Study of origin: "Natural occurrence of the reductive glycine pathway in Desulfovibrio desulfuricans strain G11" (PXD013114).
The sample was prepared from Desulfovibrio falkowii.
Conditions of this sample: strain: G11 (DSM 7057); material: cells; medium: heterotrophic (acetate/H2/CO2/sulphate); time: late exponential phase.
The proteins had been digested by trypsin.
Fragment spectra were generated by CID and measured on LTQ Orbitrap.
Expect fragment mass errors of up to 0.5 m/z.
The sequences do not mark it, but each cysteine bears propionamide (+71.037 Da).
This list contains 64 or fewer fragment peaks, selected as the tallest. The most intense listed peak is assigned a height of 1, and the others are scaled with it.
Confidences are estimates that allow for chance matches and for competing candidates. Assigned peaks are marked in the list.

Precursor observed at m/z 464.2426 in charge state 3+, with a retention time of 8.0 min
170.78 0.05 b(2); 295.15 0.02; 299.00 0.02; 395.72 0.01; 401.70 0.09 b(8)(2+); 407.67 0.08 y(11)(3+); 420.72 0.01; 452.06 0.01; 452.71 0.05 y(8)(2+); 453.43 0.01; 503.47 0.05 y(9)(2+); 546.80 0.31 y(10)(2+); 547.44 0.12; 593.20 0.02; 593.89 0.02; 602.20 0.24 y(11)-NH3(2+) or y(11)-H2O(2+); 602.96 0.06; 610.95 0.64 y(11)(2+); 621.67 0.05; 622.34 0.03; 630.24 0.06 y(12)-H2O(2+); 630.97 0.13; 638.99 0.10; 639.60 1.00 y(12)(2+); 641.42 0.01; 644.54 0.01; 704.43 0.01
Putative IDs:
  LGQSTTVDKANEK - 0.99
Modified residues: none | Theoretical neutral mass: 1389.7100 Da | Cleavages seen: 6 of 12 | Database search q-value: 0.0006 | From protein: Large ribosomal subunit protein bL35 (rpmI, A0ABQ0EA72) | Taxon: Desulfovibrio falkowii | Neutral mass: 1389.706 Da